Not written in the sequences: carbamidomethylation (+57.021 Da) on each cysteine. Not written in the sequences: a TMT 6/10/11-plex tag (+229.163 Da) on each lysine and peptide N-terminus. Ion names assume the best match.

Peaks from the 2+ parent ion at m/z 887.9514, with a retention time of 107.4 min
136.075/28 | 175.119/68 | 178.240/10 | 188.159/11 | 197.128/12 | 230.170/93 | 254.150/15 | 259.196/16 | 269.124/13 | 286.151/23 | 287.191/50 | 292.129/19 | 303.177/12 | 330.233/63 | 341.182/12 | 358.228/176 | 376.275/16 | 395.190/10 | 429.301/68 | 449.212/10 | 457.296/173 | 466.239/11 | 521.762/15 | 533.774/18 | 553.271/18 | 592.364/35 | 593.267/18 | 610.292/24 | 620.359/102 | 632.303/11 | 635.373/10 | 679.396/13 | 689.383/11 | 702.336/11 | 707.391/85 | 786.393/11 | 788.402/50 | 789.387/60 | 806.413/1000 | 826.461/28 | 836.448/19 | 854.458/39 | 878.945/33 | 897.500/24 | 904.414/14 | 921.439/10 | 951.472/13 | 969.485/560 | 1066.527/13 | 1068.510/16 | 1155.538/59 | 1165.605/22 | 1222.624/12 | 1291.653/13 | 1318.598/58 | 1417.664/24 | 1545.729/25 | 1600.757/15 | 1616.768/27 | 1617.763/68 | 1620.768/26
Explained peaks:
| m/z | ion |
|---|---|
| 175.119 | y1 +R |
| 303.177 | y2 +Q |
| 466.239 | y3 +Y |
| 553.271 | y4 +S |
| 610.292 | y5 +G |
| 806.413 | y7 +PV |
| 921.439 | y8 +D |
| 1068.510 | y9 +F |
| 1155.538 | y10 +S |
| 1318.598 | y11 +Y |
| 1417.664 | y12 +V |
| 287.191 | b1 +G |
| 358.228 | b2 +A |
| 457.296 | b3 +V |
| 620.359 | b4 +Y |
| 707.391 | b5 +S |
| 854.458 | b6 +F |
| 969.485 | b7 +D |
| 1165.605 | b9 +PV |
| 1222.624 | b10 +G |
| 286.151 | y2-NH3 |
| 449.212 | y3-NH3 |
| 593.267 | y5-NH3 |
| 788.402 | y7-H2O |
| 789.387 | y7-NH3 |
| 904.414 | y8-NH3 |
| 689.383 | b5-H2O |
| 836.448 | b6-H2O |
| 951.472 | b7-H2O |
| 1291.653 | b11-H2O |
| 259.196 | a1 |
| 330.233 | a2 |
| 429.301 | a3 |
| 592.364 | a4 |
| 679.396 | a5 |
| 826.461 | a6 |
| 878.945 | precursor-H2O++ |
| 197.128 | internal PV |
| 254.150 | internal PVG |
| 292.129 | internal YQ |
| 341.182 | internal PVGS |
| 632.303 | internal PVGSYQ |
| 136.075 | imm. Y |
| 230.170 | whole tag |
Sequence: GAVYSFDPVGSYQR (near certain)
Modifications: only the fixed ones | Chemical formula: C78[13C]4H120N19[15N]O24 | Matched intensity: 91% | Protein match: Proteasome subunit beta (PSMB1, A0ABI7YW95) | Location: 147-160 | Taxon: Felis catus | Observed mass: 1773.888 Da

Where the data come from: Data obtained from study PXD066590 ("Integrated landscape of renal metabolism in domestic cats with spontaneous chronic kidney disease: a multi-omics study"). The material is from Felis catus. Sample conditions: material: kidney cortex. Digest: trypsin. The experiment used Orbitrap Fusion Lumos as its mass spectrometer.